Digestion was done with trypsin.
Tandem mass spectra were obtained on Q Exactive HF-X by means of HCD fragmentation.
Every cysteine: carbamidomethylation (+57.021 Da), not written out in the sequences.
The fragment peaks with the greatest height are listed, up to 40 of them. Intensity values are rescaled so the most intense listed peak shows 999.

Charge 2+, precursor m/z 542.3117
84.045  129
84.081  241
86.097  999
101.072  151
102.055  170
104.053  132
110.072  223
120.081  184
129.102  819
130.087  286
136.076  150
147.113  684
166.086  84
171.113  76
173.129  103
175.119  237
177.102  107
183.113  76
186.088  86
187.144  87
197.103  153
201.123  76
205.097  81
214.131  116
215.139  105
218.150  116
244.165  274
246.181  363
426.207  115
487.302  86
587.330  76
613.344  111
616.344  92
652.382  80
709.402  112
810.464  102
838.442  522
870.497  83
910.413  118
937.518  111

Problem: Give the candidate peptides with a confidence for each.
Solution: GRPDLLGEVK
Match probability: 99%
Alternative assignments: none close

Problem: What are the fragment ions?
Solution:
y1 +K	147.11
y2 +V	246.18
y8	870.50
b2 +GR	214.13
b4 +PD	426.21
b6 +LL	652.38
b7 +G	709.40
b8 +E	838.44
b9 +V	937.52
y1-H2O	129.10
y1-NH3	130.09
b2-NH3	197.10
internal LG	171.11
E-H2O immonium	84.05
K-NH3 immonium	84.08
L/I immonium	86.10
E immonium	102.06